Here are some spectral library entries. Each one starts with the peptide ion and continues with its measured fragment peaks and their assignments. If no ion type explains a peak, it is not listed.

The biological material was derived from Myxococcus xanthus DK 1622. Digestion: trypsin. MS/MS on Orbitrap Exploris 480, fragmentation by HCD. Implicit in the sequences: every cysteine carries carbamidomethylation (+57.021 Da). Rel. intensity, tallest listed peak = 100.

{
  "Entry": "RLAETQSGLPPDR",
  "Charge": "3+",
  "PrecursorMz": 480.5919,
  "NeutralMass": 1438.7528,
  "mz": [277.158,384.705,387.202,413.219,467.232,470.275,484.252,553.310,571.322,654.352,699.373,741.390,826.413,843.430,956.522],
  "intensity": [9,12,18,14,11,19,100,8,14,19,8,23,12,48,13],
  "ion": ["b5-18^2+","b7-18^2+","y3","b8-18^2+","y4-17","b4","y4","b5-18","b5","y6","b6","y7","b8-17","b8","b9"]
}
Probability: 0.99

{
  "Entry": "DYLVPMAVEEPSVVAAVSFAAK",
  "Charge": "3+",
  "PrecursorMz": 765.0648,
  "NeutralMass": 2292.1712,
  "mz": [251.103,279.097,300.136,392.181,399.207,405.213,491.249,523.289,573.837,622.357,657.291,693.387,863.498,901.973,962.561,1146.646,1275.697,1276.700,1404.741],
  "intensity": [74,81,21,100,18,9,16,15,8,12,33,24,27,20,9,44,7,9,14],
  "ion": ["a2","b2","PMA internal","b3","VPMA internal","AVSF internal","b4","y5","y12^2+","y6","PMAVEE internal","y7","y9","y18^2+","y10","y12","y13","y13 13C","y14"]
}
Probability: 0.99